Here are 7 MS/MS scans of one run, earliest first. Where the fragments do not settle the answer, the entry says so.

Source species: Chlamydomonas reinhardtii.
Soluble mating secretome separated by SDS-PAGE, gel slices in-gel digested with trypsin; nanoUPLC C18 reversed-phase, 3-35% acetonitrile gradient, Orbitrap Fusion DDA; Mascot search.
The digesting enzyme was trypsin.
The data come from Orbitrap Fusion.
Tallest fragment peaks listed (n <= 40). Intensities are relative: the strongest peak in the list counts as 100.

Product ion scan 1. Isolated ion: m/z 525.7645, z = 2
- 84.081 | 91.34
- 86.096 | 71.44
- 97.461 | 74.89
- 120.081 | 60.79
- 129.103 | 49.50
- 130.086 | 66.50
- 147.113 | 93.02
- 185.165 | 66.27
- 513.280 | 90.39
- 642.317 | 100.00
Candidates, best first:
- RIQDEFDK (highly likely, 90%)
Peak annotations:
y1 147.113
b4 513.280
b5 642.317
y1-H2O 129.103
y1-NH3 130.086
imm(K-NH3) 84.081
imm(L/I) 86.096
imm(F) 120.081

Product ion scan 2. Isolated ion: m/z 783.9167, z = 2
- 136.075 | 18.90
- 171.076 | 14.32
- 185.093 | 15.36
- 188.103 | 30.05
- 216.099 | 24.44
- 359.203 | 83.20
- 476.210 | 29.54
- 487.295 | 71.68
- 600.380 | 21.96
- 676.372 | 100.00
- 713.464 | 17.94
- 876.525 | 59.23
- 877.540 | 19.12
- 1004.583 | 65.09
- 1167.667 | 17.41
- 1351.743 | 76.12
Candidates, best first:
- NTPSYQYLIKPSR (almost certain, 99%)
Peak annotations:
y3 359.203
y4 487.295
y5 600.380
y6 713.464
y7 876.525
y8 1004.583
y9 1167.667
y11 1351.743
y11²⁺ 676.372
b2 216.099
a2 188.103
int(PS) 185.093
int(PSYQ) 476.210
imm(Y) 136.075

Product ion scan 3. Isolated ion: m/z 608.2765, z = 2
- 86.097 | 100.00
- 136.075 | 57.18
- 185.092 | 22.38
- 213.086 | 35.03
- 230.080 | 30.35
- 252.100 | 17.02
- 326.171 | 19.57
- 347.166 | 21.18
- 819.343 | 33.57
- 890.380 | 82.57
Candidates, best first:
- DPLAEIDDGDR (highly likely, 90%)
Peak annotations:
y3 347.166
y7 819.343
y8 890.380
b2 213.086
b3 326.171
a2 185.092
imm(L/I) 86.097

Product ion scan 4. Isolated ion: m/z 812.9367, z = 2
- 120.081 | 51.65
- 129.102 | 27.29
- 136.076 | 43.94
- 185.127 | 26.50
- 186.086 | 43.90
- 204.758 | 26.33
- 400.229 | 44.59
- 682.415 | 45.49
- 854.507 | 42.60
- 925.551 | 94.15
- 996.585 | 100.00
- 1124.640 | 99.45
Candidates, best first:
- LSDGQQAAVELLGPAR (highly likely, 90%)
Peak annotations:
y4 400.229
y8 854.507
y9 925.551
y10 996.585
y11 1124.640
int(GQ) 186.086

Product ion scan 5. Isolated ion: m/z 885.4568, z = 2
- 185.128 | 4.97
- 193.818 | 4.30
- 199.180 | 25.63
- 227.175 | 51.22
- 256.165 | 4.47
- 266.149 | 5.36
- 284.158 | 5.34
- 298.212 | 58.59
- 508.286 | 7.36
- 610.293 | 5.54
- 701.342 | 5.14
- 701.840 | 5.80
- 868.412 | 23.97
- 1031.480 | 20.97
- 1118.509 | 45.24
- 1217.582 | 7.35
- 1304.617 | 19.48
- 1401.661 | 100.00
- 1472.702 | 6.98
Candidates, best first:
- LLAAPSVSYGSTDLYGR (almost certain, 99%)
Peak annotations:
y4 508.286
y8 868.412
y9 1031.480
y10 1118.509
y11 1217.582
y12 1304.617
y13 1401.661
y13²⁺ 701.342
y14 1472.702
b2 227.175
b3 298.212
a2 199.180
int(LA) 185.128
int(LAA) 256.165
int(PSV-H2O) 266.149
int(PSV) 284.158
y13²⁺+i 701.840

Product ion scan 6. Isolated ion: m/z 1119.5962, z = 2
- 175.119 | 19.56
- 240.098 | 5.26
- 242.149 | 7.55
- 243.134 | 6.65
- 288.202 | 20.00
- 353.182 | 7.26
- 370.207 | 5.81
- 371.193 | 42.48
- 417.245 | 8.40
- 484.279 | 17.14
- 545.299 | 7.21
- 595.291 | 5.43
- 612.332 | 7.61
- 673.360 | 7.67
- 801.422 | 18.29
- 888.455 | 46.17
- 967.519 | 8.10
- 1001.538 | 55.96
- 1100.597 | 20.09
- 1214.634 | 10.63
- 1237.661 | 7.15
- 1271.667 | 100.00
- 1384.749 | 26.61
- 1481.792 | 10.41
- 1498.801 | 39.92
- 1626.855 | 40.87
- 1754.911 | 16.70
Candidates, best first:
- LEQLQQNLGNVLSQQQEIR (almost certain, 99%)
Peak annotations:
y1 175.119
y2 288.202
y3 417.245
y4 545.299
y5 673.360
y6 801.422
y7 888.455
y8 1001.538
y9 1100.597
y10 1214.634
y11 1271.667
y12 1384.749
y13 1498.801
y14 1626.855
y15 1754.911
b2 243.134
b3 371.193
b4 484.279
b5 612.332
b8 967.519
b11 1237.661
b3-H2O 353.182
int(QL) 242.149
int(QLQ) 370.207

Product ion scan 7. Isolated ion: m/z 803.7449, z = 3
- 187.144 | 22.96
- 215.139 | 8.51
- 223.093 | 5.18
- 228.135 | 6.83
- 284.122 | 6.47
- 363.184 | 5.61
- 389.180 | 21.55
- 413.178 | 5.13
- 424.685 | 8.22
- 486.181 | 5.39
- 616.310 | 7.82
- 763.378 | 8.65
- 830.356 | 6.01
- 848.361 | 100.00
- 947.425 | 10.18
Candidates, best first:
- TLSATLPYQVQFLVPGESDTDK (about even, 60%)
- something unlisted (about even, 40%)
Peak annotations:
y3 363.184
y8 848.361
y8²⁺ 424.685
y9 947.425
b2 215.139
y8-H2O 830.356
a2 187.144
int(QV) 228.135
int(PGE) 284.122
int(PYQ) 389.180
int(PGESD) 486.181
int(PYQVQ) 616.310
int(PYQVQF) 763.378